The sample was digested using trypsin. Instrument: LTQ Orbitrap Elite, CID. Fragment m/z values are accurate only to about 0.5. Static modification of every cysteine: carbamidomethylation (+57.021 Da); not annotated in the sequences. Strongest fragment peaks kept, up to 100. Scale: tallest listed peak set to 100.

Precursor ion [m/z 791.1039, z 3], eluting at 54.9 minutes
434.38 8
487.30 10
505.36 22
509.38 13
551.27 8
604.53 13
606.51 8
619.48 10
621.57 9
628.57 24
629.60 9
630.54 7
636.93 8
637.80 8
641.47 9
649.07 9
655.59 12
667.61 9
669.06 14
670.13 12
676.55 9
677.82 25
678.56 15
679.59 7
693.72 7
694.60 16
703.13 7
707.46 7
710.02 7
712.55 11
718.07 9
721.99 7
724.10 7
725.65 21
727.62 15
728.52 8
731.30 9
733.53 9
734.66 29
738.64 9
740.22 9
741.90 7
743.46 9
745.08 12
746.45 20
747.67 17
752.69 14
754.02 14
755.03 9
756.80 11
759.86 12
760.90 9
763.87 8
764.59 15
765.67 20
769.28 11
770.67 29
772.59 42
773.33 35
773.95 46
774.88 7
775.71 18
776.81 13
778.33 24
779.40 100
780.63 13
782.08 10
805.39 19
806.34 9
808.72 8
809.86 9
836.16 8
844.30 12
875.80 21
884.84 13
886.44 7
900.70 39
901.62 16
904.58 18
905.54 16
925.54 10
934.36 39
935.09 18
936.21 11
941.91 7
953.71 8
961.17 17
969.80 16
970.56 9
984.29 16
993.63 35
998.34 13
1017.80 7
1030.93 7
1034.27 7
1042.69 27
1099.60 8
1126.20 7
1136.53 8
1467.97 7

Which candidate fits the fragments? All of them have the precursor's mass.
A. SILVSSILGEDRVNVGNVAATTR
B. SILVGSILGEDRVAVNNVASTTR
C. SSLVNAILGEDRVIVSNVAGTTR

Candidate C. Compare the matched b and y ions: 5 for A, 5 for B and 24 for C.

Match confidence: 0.99
Identified fragments: 434.38 -> y4+ | 487.30 -> y5-H2O+ | 505.36 -> y5+ | 604.53 -> y6+ | 636.93 -> y12++ | 694.60 -> y13++ | 734.66 -> b14++ | 805.39 -> y8+ | 806.34 -> y8+ iso1 | 844.30 -> y16++ | 884.84 -> b17++ | 886.44 -> y9-H2O+ | 900.70 -> y17++ | 904.58 -> y9+ | 934.36 -> b18++ | 969.80 -> b19++ | 998.34 -> b20++ | 1017.80 -> y10+ | 1042.69 -> y20++ | 1467.97 -> b14+